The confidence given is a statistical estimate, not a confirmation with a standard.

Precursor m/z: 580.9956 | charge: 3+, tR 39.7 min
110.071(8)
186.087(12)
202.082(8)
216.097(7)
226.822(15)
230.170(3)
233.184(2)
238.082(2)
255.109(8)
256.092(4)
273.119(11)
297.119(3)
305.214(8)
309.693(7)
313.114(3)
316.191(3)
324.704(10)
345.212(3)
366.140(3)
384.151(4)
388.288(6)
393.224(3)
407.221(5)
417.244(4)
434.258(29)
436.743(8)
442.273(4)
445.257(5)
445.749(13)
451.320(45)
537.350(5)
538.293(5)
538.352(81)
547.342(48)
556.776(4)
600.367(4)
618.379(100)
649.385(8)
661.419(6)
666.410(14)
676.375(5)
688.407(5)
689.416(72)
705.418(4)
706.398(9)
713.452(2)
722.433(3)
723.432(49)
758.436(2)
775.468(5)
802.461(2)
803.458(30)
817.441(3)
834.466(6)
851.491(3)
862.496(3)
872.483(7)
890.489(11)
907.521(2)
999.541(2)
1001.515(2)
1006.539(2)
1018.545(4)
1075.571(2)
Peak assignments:
451.320  y1 +K[+304.2071]
538.352  y2 +S
666.410  y3 +Q
723.432  y4 +G
851.491  y5 +Q
434.258  b1 +[+304.2071]-E
547.342  b2 +I
618.379  b3 +A
689.416  b4 +A
803.458  b5 +N
890.489  b6 +S
1018.545  b7 +Q
1075.571  b8 +G
649.385  y3-17
324.704  y3-18(2+)
705.418  y4-18
834.466  y5-17
417.244  y5-18(2+)
600.367  b3-18
872.483  b6-18
1001.515  b7-17
661.419  a4
775.468  a5
862.496  a6
186.087  internal AN
202.082  internal NS
216.097  internal SQ
255.109  internal ANS-18
273.119  internal ANS
305.214  tag ion
Peptide: [+304.2071]-EIAANSQGQSK[+304.2071] - 99%
Monoisotopic mass: 1739.9663 Da; Error: -0.8 ppm; Explained intensity: 79%; Bonds covered: 10 of 10; From protein: Uncharacterized protein (Bd1789, Q6MM55); Order not shown by the fragments: none

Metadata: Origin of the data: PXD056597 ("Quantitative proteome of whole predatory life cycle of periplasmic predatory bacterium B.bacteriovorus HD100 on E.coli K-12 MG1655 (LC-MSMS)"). The sample was sourced from Bdellovibrio bacteriovorus HD100. The peptides result from digestion with trypsin. Note that the instrument was Orbitrap Fusion Lumos.